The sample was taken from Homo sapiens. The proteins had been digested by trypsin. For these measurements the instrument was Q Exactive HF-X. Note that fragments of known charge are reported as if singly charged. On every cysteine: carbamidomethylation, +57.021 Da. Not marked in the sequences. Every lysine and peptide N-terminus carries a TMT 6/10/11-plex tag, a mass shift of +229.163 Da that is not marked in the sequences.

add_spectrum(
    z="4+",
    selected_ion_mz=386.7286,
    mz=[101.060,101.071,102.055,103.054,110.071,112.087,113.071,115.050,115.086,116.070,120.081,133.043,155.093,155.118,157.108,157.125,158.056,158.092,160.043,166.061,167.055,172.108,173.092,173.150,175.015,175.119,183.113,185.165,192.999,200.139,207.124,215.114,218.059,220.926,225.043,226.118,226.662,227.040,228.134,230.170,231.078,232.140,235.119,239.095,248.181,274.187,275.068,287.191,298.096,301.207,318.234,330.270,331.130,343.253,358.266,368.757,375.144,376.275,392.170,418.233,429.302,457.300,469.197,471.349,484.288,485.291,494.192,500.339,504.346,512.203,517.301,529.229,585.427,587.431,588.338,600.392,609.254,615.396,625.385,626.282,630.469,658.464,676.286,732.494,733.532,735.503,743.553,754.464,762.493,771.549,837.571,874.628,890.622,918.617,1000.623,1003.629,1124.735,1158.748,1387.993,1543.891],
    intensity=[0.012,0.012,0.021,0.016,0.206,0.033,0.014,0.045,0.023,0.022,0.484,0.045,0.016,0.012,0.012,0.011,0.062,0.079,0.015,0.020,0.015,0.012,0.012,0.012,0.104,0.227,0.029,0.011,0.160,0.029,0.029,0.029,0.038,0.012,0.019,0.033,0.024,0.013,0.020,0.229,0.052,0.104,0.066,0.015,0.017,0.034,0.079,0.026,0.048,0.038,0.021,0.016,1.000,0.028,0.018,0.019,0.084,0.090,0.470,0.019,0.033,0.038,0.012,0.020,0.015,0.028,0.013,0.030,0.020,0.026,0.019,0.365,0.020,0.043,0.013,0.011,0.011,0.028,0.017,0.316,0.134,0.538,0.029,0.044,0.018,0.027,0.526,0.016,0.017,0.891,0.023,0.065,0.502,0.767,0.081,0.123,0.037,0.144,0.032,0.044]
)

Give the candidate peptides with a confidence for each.
AKLFPHCGR, almost certain

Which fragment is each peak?
b3+ at 771.549, b4+ at 918.617, b2+ at 658.464, a3+ at 743.553, a4+ at 890.622, imm(F) at 120.081, y3+ at 392.170, y4+ at 529.229, y5+ at 626.282, whole tag at 230.170, y1+ at 175.119, imm(H) at 110.071, a2+ at 630.469, y2+ at 232.140, y3-NH3+ at 375.144, y1-NH3+ at 158.092, internal PH at 235.119, internal HC at 298.096, imm(C(cam)) at 133.043, precursor+ at 1543.891, internal CG at 218.059, b1+ at 301.207, imm(R-NH3) at 112.087, y2-NH3+ at 215.114, internal PH-CO at 207.124, y4-NH3+ at 512.203, internal KL at 471.349, y1-H2O+ at 157.108, y5-NH3+ at 609.254

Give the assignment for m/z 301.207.
Assignment for m/z 301.207: b1+, i.e. the first residue (A), charge 1+.